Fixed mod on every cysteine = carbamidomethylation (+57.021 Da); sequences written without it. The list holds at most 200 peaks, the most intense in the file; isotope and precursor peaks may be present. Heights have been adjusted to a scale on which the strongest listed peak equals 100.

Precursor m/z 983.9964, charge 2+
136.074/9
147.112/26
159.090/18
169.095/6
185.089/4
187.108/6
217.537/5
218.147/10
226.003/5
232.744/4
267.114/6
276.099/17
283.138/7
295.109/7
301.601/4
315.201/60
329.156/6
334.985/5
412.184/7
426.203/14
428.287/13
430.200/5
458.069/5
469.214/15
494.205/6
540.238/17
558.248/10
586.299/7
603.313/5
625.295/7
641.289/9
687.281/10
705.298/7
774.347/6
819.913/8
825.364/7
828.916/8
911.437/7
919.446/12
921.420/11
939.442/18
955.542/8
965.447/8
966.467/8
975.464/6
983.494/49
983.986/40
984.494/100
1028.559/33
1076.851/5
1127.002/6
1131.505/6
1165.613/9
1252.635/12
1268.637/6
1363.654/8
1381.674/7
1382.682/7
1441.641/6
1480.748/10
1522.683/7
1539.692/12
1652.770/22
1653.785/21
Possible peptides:
* AAWSAVESHPDTTSVLPAK	very high, 99%
Molecular formula: C87H135N23O29 | Precursor error: -0.7 ppm | Explained intensity: 48% | Bond coverage: 10 of 18 | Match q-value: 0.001 | Order taken from the database: A1-W3, S4-A5, P10-V15
Peak labels:
y1	147.11
imm. W	159.09
int. PA	169.10
int. SV	187.11
y2	218.15
y3	315.20
b3	329.16
y4	428.29
b5-H2O	469.21
b6	586.30
y16++	819.91
b9-H2O	921.42
b9	939.44
parent-NH3++	975.46
parent++	983.99
y10	1028.56
y11	1165.61
y12	1252.64
y13-H2O	1363.65
y13	1381.67
y13 isotope	1382.68
y14	1480.75
b15	1539.69
b16	1652.77
b16 isotope	1653.79

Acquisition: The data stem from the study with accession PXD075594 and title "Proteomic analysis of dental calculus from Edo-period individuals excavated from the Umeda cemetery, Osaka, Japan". The sample: organism: Homo sapiens; material: dental calculus (archaeological). Proteolytic enzyme: trypsin. MS2 spectra: HCD, acquired on Q Exactive Plus.